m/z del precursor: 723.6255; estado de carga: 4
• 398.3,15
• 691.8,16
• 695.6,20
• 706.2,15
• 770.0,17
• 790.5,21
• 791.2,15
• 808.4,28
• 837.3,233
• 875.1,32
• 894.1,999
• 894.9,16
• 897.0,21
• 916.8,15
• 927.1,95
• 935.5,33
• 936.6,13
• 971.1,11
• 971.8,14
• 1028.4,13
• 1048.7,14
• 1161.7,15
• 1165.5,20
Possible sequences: {"IVGISDAYGALHDPNGLDIDYLLDR[Label:13C(6)15N(4)]R[Label:13C(6)15N(4)]": 0.90}
Calculated mass: 2890.4728 Da
Error: +0.0 ppm
Organism: Staphylococcus aureus
Precursor neutral mass: 2890.473 Da
Residues the ladder does not order: I4-S5, D6-D13, P14-R26
Ion assignments: y13 2+ at 790.5, y21 3+ at 808.4, y23 3+ at 875.1, y24 3+ at 894.1, y25 3+ at 927.1, y22 3+ or y6-H2O at 837.3

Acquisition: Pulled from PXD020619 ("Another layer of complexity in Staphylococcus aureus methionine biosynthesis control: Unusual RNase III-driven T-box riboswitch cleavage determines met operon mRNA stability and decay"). The sample is from Staphylococcus aureus subsp. aureus str. Newman. Sample details: strain: Newman; material: cells; medium: chemically defined medium without methionine; treatment: methionine addition after methionine deprivation; dose: 10 mM methionine. The proteins were cleaved with trypsin. Fragment m/z values are accurate only to about 0.5.